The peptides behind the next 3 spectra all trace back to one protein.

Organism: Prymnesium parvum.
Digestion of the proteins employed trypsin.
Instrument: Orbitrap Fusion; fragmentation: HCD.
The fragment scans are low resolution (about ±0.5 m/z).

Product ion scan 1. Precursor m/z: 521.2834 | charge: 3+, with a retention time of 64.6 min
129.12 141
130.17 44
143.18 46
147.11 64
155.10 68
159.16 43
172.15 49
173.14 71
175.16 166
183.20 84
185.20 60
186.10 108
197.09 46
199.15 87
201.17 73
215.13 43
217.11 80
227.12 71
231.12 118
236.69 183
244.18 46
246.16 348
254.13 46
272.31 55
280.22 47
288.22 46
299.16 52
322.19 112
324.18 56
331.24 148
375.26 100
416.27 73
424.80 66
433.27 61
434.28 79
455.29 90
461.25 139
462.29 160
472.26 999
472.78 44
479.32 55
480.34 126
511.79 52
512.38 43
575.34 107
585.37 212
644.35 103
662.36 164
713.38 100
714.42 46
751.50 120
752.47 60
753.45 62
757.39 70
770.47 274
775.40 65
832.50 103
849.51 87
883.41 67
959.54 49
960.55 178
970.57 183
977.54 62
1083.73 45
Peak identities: y1 at 175.16 | y2 at 246.16 | y3 at 375.26 | y4 at 472.26 | y4^2+ at 236.69 | y5 at 585.37 | y6 at 713.38 | y7 at 770.47 | y8 at 883.41 | y9 at 970.57 | y10 at 1083.73 | b5 at 479.32 | b9 at 849.51 | b10 at 977.54 | y7-17 at 753.45 | b2-17 at 183.20 | b3-17 at 254.13 | b4-18 at 324.18 | b5-18 at 461.25 | b5-17 at 462.29 | b6-17 at 575.34 | b7-17 at 662.36 | b7-18^2+ at 331.24 | b8-17 at 775.40 | b9-17 at 832.50 | b9-18^2+ at 416.27 | b10-18 at 959.54 | b10-17 at 960.55 | b10-18^2+ at 480.34 | a2 at 172.15 | y4-17 or y13^3+ at 455.29 | y6 M+1 at 714.42
Candidates:
#1 QAAAHLSLGQLPEAR (99%)

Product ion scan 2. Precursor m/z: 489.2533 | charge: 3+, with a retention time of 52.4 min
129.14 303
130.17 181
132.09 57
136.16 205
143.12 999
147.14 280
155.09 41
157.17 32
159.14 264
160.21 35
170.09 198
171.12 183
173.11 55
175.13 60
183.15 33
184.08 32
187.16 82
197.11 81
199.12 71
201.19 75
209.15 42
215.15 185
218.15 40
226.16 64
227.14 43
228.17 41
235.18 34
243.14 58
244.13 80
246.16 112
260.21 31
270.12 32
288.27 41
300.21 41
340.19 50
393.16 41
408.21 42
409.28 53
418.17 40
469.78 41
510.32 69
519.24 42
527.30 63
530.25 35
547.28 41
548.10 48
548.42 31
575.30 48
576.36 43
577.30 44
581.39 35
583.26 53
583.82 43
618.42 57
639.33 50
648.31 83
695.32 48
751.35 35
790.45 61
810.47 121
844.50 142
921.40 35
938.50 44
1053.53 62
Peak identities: y1 at 147.14 | y2 at 246.16 | y3 at 409.28 | y5 at 581.39 | y6 at 695.32 | y7 at 810.47 | y9 at 1053.53 | y9^2+ at 527.30 | y10^2+ at 583.82 | y11^2+ at 648.31 | b3 at 300.21 | y1-18 at 129.14 | a2 at 143.12 | imm Y at 136.16
Candidates:
#1 GLELDKDNATYVK (99%)

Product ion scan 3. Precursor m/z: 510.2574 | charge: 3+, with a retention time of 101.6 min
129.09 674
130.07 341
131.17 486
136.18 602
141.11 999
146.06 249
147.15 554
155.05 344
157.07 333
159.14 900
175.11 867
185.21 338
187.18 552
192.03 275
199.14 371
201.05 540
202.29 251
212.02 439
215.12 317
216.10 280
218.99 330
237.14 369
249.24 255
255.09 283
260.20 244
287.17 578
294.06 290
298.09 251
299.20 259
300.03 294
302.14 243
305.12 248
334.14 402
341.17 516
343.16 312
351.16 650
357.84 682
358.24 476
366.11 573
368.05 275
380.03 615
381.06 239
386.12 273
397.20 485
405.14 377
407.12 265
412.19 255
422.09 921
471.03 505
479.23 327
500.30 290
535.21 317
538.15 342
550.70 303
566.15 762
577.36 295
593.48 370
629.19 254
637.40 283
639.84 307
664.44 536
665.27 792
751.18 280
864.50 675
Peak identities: y1 at 147.15 | y2 at 294.06 | y3 at 351.16 | y4 at 422.09 | y5 at 535.21 | y6 at 664.44 | y7 at 751.18 | y8 at 864.50 | y10^2+ at 550.70 | b2 at 187.18 | b3 at 300.03 | b5 at 566.15 | b6 at 665.27 | y1-18 at 129.09 | a2 at 159.14 | a6 at 637.40
Candidates:
#1 ADLEHVLSEIAGM[+15.9949]K (99%)

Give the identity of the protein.
Uncharacterized protein (AB1Y20_005325, A0AB34J5M3).

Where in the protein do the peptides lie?
GLELDKDNATYVK (644-656), QAAAHLSLGQLPEAR (750-764), ADLEHVLSEIAGMK (898-911).

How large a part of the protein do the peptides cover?
42 of its 919 residues (5%).